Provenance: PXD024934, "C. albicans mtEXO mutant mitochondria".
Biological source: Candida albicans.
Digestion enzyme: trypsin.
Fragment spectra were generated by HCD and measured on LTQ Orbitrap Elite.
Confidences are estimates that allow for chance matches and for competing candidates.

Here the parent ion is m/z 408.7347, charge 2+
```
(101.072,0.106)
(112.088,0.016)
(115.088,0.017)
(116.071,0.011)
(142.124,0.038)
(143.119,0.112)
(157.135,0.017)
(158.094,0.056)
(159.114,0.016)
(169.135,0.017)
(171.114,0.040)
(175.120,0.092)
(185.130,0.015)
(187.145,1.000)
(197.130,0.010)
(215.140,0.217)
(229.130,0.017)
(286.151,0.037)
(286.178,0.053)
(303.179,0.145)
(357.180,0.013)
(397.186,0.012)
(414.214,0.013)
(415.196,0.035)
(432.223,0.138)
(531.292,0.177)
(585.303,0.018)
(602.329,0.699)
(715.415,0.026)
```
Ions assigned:
m/z 112.088: imm R-NH3
m/z 143.119: int(AV-CO)
m/z 157.135: int(LA-CO)
m/z 158.094: y(1)-NH3
m/z 171.114: int(AV)
m/z 175.120: y(1)
m/z 185.130: int(LA)
m/z 187.145: a(2)
m/z 197.130: b(2)-H2O
m/z 215.140: b(2)
m/z 229.130: y(2)-NH3
m/z 286.151: y(3)-NH3
m/z 286.178: b(3)
m/z 303.179: y(3)
m/z 357.180: int(AVEG)
m/z 414.214: y(4)-H2O
m/z 415.196: y(4)-NH3
m/z 432.223: y(4)
m/z 531.292: y(5)
m/z 585.303: y(6)-NH3
m/z 602.329: y(6)
m/z 715.415: y(7)
Possible peptides:
* TLAVEGAR - 0.99
Molecular formula: C34H61N11O12 | Theoretical neutral mass: 815.4501 Da | Bonds covered: 6 of 7 | Measured neutral mass: 815.455 Da | Order not fixed by the main ion series: G6-A7